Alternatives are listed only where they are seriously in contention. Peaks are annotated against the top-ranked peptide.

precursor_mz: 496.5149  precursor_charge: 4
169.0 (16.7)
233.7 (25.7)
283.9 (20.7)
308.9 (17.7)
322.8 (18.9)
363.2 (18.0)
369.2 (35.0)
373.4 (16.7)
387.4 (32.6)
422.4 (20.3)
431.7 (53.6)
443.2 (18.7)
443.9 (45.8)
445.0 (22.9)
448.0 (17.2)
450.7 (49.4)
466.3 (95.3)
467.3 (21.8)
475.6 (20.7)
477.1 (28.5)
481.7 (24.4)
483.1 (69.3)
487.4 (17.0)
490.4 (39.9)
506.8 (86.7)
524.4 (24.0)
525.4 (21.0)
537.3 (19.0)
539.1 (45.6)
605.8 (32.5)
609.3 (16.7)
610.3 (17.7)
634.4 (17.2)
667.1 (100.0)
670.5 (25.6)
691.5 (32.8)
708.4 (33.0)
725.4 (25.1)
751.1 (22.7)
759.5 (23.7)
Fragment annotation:
y3 369.2
y4 466.3
y4++ 233.7
y5 537.3
y6 634.4
y7 691.5
y11++ 605.8
y12++ 670.5
y13+++ 490.4
b3++ 322.8
b4++ 387.4
b8+++ 431.7
b10+++ 483.1
b11++ 759.5
b11+++ 506.8
b12+++ 539.1
a2 487.4
y4 iso1 467.3
Peptide call: [TMT6plex]-REEEHRPEGPAPPPR, high
Molecular formula: C82[13C]4H136N27[15N]O26 | Mass error: +1.0 ppm | Explained intensity: 54% | Cleavages seen: 8 of 14 | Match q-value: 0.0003 | Source protein: Uncharacterized protein (PAPYR_1968, A0ABQ8UVK9) | Position in protein: 748-762

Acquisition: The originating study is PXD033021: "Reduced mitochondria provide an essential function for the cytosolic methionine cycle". The analysed material came from Paratrimastix pyriformis. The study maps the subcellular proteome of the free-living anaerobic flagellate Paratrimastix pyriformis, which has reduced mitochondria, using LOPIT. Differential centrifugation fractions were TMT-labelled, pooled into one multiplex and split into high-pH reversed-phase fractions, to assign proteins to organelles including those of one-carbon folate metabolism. Experimental condition: material: cells; tmt channels: differential centrifugation subcellular fractions (LOPIT). Proteins were digested with trypsin. The mass spectrometer used was Orbitrap Fusion, with CID as the fragmentation method. Fragment tolerance: 0.5 m/z.